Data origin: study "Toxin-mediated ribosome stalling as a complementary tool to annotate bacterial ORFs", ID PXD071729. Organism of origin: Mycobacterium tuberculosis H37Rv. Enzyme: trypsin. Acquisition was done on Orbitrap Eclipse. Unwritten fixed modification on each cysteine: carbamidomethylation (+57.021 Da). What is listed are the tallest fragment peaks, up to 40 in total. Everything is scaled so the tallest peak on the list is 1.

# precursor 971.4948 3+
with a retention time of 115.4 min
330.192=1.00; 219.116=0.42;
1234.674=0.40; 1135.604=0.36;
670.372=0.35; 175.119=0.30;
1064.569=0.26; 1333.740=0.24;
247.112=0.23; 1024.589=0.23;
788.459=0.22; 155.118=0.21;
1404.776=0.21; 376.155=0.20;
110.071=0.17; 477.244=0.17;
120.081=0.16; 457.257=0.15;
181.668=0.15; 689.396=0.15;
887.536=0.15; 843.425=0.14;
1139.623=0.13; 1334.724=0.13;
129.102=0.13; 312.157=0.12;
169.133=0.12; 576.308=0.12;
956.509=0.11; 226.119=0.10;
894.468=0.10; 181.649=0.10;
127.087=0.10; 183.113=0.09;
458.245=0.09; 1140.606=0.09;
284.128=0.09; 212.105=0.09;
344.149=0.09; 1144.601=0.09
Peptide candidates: {"M[Oxidation]VEAGFATVEDVDKAVVAGLSHPMGPLR": "fairly high"}
Monoisotopic mass: 2911.4572 Da
Matched intensity: 47%
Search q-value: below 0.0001
Organism: Mycobacterium tuberculosis
Measured neutral mass: 2911.463 Da
Order taken from the database: M1-V2, A4-K14, G19-L20, S21-H22, P23-L27
Assignments:
330.192=1.00 ?; 219.116=0.42 a2;
1234.674=0.40 y12; 1135.604=0.36 y11;
670.372=0.35 y6; 175.119=0.30 y1;
1064.569=0.26 y10; 1333.740=0.24 y13;
247.112=0.23 b2; 1024.589=0.23 ?;
788.459=0.22 ?; 155.118=0.21 ?;
1404.776=0.21 y14; 376.155=0.20 b3;
110.071=0.17 imm H; 477.244=0.17 ?;
120.081=0.16 imm F; 457.257=0.15 ?;
181.668=0.15 ?; 689.396=0.15 ?;
887.536=0.15 ?; 843.425=0.14 ?;
1139.623=0.13 ?; 1334.724=0.13 ?;
129.102=0.13 ?; 312.157=0.12 b3-CH4SO;
169.133=0.12 ?; 576.308=0.12 ?;
956.509=0.11 ?; 226.119=0.10 ?;
894.468=0.10 y8; 181.649=0.10 ?;
127.087=0.10 ?; 183.113=0.09 b2-CH4SO;
458.245=0.09 ?; 1140.606=0.09 ?;
284.128=0.09 ?; 212.105=0.09 ?;
344.149=0.09 ?; 1144.601=0.09 ?